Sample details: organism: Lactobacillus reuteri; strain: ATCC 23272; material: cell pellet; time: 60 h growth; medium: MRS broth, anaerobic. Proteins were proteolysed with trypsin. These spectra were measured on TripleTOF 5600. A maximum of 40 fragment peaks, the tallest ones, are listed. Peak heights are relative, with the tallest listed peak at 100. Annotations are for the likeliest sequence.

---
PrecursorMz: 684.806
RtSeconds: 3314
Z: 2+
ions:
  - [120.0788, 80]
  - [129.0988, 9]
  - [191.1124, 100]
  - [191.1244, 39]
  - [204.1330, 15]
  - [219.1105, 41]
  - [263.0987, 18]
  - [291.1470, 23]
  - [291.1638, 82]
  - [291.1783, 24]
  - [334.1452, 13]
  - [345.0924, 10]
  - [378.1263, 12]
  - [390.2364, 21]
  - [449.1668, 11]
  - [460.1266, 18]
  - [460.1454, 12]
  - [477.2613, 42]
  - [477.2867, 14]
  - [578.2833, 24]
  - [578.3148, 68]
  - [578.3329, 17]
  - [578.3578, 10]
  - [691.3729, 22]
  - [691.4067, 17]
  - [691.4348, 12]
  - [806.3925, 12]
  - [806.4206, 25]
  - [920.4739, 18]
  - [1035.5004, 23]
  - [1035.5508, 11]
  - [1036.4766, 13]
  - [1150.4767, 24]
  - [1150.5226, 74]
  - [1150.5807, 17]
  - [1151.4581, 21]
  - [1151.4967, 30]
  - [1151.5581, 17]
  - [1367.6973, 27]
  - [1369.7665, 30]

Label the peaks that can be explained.
204.13 = y2; 291.16 = y3; 390.24 = y4; 477.26 = y5; 578.31 = y6; 691.41 = y7; 806.42 = y8; 920.47 = y9; 1035.50 = y10; 1150.52 = y11; 219.11 = b2; 334.15 = b3; 449.17 = b4; 129.10 = y1-H2O; 191.11 = a2; 263.10 = internal FD; 378.13 = internal FDD; 460.13 = internal DDND; 120.08 = F immonium

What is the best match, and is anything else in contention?
AFDDNDITSVSGK
Confidence: near certain, 99%

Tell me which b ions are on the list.
b2, b3 and b4.

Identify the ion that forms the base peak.
The ion a2 gives the peak at m/z 191.1124; it corresponds to the first 2 residues (AF), charge 1+, minus CO.

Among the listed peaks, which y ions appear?
y2, y3, y4, y5, y6, y7, y8, y9, y10 and y11.

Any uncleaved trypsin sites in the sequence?
None were missed.